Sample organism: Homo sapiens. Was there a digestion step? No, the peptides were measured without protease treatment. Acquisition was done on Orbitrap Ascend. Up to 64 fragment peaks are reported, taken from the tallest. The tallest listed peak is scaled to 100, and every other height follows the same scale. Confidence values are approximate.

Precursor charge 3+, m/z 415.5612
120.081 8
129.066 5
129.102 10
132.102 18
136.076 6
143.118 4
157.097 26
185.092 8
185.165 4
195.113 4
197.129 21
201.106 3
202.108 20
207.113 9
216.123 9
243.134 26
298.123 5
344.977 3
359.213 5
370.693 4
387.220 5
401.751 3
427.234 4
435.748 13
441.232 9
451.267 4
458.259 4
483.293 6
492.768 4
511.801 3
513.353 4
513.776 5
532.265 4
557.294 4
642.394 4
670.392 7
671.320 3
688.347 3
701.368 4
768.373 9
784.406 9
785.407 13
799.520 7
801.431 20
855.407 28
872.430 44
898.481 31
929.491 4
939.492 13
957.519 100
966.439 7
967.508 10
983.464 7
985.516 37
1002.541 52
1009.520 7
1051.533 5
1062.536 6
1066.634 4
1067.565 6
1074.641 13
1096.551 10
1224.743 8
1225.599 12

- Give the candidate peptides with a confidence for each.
  #1 SPMKEKGNIQL	0.99

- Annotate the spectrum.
  y1 (132.102), a2 (157.097), b2 (185.092), y2-NH3 (243.134), b3-H2O (298.123), b7-H2O^2+ (370.693), b10^2+ (557.294), b6 (701.368), b8-NH3 (855.407), b8 (872.430), a9 (957.519), b9-H2O (967.508), b9 (985.516), b10-NH3 (1096.551)

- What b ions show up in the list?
  b2, b6, b8, b9 and b10.